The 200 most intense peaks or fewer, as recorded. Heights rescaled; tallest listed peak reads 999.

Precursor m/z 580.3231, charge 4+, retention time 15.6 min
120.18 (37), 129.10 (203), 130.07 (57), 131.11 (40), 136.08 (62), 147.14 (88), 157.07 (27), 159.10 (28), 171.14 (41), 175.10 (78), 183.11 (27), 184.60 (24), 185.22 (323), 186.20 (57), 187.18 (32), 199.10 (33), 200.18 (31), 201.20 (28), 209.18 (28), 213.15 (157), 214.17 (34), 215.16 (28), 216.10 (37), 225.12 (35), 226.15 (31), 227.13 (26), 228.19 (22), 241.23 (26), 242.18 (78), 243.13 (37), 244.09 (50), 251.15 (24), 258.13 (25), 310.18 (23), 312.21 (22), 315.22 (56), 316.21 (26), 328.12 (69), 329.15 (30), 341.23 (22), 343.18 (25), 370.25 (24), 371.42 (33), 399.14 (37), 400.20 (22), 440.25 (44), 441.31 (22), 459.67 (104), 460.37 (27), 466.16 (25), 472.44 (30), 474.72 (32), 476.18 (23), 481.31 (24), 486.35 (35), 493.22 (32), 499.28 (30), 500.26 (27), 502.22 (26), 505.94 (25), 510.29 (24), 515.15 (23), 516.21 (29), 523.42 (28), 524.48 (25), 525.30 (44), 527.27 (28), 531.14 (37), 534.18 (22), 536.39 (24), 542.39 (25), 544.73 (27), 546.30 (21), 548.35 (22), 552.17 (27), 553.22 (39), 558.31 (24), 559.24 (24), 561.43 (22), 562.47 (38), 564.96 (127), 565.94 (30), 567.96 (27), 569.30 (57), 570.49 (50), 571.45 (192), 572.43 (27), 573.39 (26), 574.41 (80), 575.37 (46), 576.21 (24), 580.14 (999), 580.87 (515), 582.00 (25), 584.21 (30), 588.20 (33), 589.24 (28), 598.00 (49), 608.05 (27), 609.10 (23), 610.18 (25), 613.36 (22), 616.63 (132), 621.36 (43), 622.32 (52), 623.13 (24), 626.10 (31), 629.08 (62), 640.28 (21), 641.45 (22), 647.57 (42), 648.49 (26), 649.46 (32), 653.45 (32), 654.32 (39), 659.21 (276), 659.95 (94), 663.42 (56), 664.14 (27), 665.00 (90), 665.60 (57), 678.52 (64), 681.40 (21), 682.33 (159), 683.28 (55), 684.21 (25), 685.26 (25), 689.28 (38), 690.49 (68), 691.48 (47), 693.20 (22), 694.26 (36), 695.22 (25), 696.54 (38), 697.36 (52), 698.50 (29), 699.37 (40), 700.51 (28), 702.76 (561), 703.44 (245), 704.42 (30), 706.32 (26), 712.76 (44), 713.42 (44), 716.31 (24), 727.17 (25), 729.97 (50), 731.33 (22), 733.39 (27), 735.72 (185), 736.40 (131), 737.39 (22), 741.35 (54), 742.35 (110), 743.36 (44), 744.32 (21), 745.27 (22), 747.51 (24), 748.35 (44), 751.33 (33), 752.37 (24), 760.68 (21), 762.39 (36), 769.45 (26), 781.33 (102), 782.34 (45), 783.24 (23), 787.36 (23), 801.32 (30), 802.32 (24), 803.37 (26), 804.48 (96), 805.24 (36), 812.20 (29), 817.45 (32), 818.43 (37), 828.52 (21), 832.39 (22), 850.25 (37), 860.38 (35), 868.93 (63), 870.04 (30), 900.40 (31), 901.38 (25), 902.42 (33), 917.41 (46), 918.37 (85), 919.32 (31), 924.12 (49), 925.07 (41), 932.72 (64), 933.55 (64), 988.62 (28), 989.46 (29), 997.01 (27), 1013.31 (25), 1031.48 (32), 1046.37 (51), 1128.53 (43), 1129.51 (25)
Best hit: IVIQQEHDVKPLHVIEQHR
Estimated probability: 0.99
Runners-up: none
Calculated monoisotopic mass: 2317.2655 Da
Mass error: -0.9 ppm
Explained intensity: 25%
Backbone bonds with an ion: 15 of 18
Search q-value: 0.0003
From protein: Probable RNA-binding protein CG14230 (CG14230, Q9VWD4)
Location: 157-175
Precursor neutral mass: 2317.263 Da
Order not shown by the fragments: I1-V2, H7-D8, P11-L12
Annotated peaks:
- 175.10: y1
- 185.22: a2
- 213.15: b2
- 312.21: y2
- 440.25: y3
- 459.67: y7^2
- 564.96: y9^2
- 569.30: y4
- 616.63: y15-H2O^3 or y15-NH3^3
- 622.32: y15^3
- 629.08: y10^2
- 665.00: y16^3
- 678.52: y11^2
- 682.33: y5
- 683.28: y5 M+1
- 702.76: y17^3
- 735.72: y18^3 or y12^2
- 781.33: y6
- 782.34: y6 M+1
- 804.48: y13^2
- 868.93: y14^2
- 918.37: y7
- 919.32: y7 M+1
- 924.12: y15-H2O^2

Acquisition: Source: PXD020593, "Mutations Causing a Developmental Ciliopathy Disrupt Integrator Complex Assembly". Species listed for the study: Drosophila melanogaster and Homo sapiens. enzyme=trypsin. Source instrument: Orbitrap Fusion. Low-resolution MS/MS; allow 0.5 m/z on fragment masses.